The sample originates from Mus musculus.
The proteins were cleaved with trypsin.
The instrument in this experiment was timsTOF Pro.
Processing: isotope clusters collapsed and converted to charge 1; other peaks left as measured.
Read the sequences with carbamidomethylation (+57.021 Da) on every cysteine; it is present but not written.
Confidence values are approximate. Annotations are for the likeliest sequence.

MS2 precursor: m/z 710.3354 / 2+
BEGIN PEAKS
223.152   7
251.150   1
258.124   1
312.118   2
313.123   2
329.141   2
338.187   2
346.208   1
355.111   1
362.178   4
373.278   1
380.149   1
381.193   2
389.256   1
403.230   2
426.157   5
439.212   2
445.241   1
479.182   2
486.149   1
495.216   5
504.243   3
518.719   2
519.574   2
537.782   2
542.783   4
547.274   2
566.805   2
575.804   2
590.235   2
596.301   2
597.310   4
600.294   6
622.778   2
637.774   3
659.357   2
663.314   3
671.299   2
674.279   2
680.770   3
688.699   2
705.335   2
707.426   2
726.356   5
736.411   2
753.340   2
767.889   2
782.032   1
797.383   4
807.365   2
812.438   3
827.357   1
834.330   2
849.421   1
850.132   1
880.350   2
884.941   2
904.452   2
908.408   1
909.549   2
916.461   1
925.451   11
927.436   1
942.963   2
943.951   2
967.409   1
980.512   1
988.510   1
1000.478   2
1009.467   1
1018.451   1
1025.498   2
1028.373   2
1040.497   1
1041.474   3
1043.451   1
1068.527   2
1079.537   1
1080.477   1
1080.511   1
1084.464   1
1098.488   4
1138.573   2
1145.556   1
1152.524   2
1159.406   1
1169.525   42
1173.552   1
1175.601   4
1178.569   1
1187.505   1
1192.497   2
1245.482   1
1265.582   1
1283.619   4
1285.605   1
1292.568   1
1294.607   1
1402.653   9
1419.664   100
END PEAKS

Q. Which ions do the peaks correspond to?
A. 597.31 = y4, 726.36 = y5, 797.38 = y6, 925.45 = y7, 1040.50 = y8, 1169.53 = y9, 251.15 = b2, 495.22 = b4, 1098.49 = b9, 1265.58 = y10-17, 362.18 = b3-18, 1080.48 = b9-18, 223.15 = a2, 1419.66 = parent

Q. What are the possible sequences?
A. HIEDQAEQFFR (confidence 99%)

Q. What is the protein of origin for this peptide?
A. GPI-anchor transamidase (Pigk, Q9CXY9), residues 29 to 39.

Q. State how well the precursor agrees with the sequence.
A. With a calculated m/z of 710.3362, the error comes to -1.1 ppm.

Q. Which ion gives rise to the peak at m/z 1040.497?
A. The ion y8 gives the peak at m/z 1040.497; it corresponds to the last 8 residues (DQAEQFFR), charge 1+.